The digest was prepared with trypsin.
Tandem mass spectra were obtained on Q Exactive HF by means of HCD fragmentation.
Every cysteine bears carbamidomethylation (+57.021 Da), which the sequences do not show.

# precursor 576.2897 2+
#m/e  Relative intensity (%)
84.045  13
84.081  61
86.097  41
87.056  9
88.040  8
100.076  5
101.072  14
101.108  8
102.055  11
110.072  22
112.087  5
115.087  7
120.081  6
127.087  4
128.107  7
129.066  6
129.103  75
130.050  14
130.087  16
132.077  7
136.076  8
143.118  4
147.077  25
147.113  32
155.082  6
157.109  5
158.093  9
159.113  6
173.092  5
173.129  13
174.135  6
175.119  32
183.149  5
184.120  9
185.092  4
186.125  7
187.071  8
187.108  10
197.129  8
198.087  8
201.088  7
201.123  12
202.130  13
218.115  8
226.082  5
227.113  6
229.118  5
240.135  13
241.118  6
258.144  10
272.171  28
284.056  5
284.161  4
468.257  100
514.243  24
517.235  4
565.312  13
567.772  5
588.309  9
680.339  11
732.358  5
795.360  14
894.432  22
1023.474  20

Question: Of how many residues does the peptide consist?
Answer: It has 9 residues.

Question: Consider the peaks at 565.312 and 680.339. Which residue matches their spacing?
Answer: It works out to 115.027, which fits aspartate (D) (residue mass 115.027).

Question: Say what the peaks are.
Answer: immonium K-NH3 (84.081); immonium L/I (86.097); y_1 (175.119); y_7 (894.432); y_8 (1023.474); y_6 (795.360); immonium E-H2O (84.045); y_4 (565.312); b_2-H2O (240.135); immonium E (102.055); y_5 (680.339); b_2 (258.144); y_1-NH3 (158.093); immonium N (87.056); immonium D (88.040); a_1 (101.108); immonium Y (136.076); b_2-NH3 (241.118); immonium R-NH3 (112.087); y_1-H2O (157.109); precursor-NH3 2+ (567.772)

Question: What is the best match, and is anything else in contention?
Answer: KEVDDLYNR [99%]

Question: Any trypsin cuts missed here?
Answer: Missed cleavage count: 1; located after K1.

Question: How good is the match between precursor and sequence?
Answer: Computed m/z 576.2882, giving +2.6 ppm error.

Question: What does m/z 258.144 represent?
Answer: The signal at m/z 258.144 is annotated b_2: the first 2 residues (KE), charge 1+.